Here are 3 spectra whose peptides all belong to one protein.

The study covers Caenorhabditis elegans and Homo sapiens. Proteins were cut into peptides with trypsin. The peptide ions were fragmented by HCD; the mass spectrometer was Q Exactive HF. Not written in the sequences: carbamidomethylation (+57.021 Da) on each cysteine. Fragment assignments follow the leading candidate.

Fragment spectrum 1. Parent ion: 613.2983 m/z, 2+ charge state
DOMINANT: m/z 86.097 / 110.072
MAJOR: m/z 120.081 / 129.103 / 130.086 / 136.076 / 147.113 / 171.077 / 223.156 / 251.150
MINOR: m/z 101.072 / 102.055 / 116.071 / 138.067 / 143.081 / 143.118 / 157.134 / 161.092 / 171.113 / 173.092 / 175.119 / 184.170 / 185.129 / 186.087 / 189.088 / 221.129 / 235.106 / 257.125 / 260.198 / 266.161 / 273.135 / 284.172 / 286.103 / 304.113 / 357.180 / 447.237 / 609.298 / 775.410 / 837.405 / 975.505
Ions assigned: 110.072: immonium H | 86.097: immonium L/I | 147.113: y1 | 129.103: y1-H2O | 120.081: immonium F | 136.076: immonium Y | 171.077: b2-H2O | 130.086: y1-NH3 | 775.410: y7 | 286.103: b3-H2O | 161.092: a2 | 284.172: y2 | 304.113: b3 | 189.088: b2 | 266.161: y2-H2O | 447.237: y3
Ranking:
  STDFGASLYHK 0.99

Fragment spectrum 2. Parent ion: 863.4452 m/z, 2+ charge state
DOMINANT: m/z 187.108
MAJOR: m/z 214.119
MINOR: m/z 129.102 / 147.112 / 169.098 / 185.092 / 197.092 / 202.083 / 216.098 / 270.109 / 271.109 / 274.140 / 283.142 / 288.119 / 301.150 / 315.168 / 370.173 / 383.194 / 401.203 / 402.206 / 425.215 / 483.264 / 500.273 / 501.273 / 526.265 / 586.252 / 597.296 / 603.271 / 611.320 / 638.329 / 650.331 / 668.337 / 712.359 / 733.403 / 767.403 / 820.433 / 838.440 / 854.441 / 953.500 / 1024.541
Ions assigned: 187.108: y2 | 214.119: b2 | 1024.541: y11 | 274.140: y3 | 301.150: b3 | 202.083: int. NS | 854.441: y9 | 185.092: int. SP | 283.142: b3-H2O | 611.320: y6 | 370.173: b4-H2O | 197.092: b2-NH3 | 953.500: y10 | 603.271: b6 | 216.098: int. SQ | 425.215: int. HSLS | 169.098: y2-H2O | 712.359: y7 | 586.252: b6-NH3 | 315.168: int. SQV
Ranking:
  VNSSSQVAVAATHSLSPA 0.99

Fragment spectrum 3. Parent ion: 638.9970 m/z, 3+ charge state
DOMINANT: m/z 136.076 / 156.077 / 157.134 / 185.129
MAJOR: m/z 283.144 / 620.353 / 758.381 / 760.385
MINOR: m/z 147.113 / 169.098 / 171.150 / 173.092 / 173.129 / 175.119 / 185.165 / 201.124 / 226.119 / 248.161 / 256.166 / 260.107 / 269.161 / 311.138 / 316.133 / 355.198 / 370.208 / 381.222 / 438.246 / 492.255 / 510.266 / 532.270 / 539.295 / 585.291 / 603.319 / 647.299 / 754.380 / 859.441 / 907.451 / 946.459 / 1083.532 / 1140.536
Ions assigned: 156.077: y1 | 185.129: b2 | 157.134: a2 | 136.076: immonium Y | 758.381: y6 | 269.161: y2 | 226.119: int. PQ | 946.459: y8 | 370.208: y3 | 173.129: int. SL-CO | 201.124: int. SL | 1140.536: y10 | 256.166: b3 | 1083.532: y9 | 173.092: int. AT | 859.441: y7
Ranking:
  LAATSLAFGHSTPQYTLH 0.99

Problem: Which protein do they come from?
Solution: Probable voltage-dependent anion-selective channel (vdac-1, Q21752, Caenorhabditis elegans).

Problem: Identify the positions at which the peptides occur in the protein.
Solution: LAATSLAFGHSTPQYTLH (164-181), STDFGASLYHK (187-197), VNSSSQVAVAATHSLSPA (237-254).

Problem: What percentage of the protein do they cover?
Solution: 17% of the protein: 47 of 283 residues.